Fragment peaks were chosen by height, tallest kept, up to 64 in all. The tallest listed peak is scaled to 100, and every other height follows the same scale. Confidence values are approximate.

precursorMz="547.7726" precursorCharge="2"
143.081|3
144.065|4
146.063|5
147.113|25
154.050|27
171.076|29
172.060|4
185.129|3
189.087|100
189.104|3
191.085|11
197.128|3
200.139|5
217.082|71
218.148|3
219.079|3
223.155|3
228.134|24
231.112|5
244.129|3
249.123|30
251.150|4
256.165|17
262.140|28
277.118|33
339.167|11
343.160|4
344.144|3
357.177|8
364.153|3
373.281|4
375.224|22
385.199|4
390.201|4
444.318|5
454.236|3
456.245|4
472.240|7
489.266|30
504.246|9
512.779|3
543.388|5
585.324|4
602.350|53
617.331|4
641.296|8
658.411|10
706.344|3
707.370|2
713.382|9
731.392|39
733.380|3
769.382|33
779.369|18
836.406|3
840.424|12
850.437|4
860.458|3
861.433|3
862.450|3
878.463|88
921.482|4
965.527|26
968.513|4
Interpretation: SEFELNLDK
Posterior probability: 99%
PTMs: none; Calculated monoisotopic mass: 1093.5292 Da; Cleavages seen: 7 of 8; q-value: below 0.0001; Protein's organism: Bdellovibrio bacteriovorus; Observed mass: 1093.531 Da; Stretches of unproven order: S1-E2
Peak annotations:
143.081|3 "n/a"
144.065|4 "n/a"
146.063|5 "n/a"
147.113|25 "y1"
154.050|27 "n/a"
171.076|29 "n/a"
172.060|4 "n/a"
185.129|3 "n/a"
189.087|100 "a2"
189.104|3 "n/a"
191.085|11 "n/a"
197.128|3 "n/a"
200.139|5 "LN-28 internal"
217.082|71 "b2"
218.148|3 "n/a"
219.079|3 "n/a"
223.155|3 "n/a"
228.134|24 "LN internal"
231.112|5 "n/a"
244.129|3 "y2-18"
249.123|30 "EF-28 internal"
251.150|4 "n/a"
256.165|17 "n/a"
262.140|28 "y2"
277.118|33 "EF internal"
339.167|11 "ELN-18 internal"
343.160|4 "NLD internal"
344.144|3 "n/a"
357.177|8 "ELN internal"
364.153|3 "b3"
373.281|4 "n/a"
375.224|22 "y3"
385.199|4 "n/a"
390.201|4 "FEL internal"
444.318|5 "n/a"
454.236|3 "n/a"
456.245|4 "LNLD internal"
472.240|7 "y4-17"
489.266|30 "y4"
504.246|9 "FELN internal"
512.779|3 "n/a"
543.388|5 "n/a"
585.324|4 "y5-17"
602.350|53 "y5"
617.331|4 "n/a"
641.296|8 "n/a"
658.411|10 "n/a"
706.344|3 "n/a"
707.370|2 "n/a"
713.382|9 "y6-18"
731.392|39 "y6"
733.380|3 "n/a"
769.382|33 "n/a"
779.369|18 "n/a"
836.406|3 "n/a"
840.424|12 "n/a"
850.437|4 "n/a"
860.458|3 "y7-18"
861.433|3 "y7-17"
862.450|3 "n/a"
878.463|88 "y7"
921.482|4 "n/a"
965.527|26 "n/a"
968.513|4 "n/a"

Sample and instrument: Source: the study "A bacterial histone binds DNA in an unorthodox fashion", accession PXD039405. The sample: organism: Bdellovibrio bacteriovorus; material: cells; extract: whole cell extract; method: Q Exactive, HCD, 120 min gradient. Digest: trypsin. The experiment used HCD for fragmentation.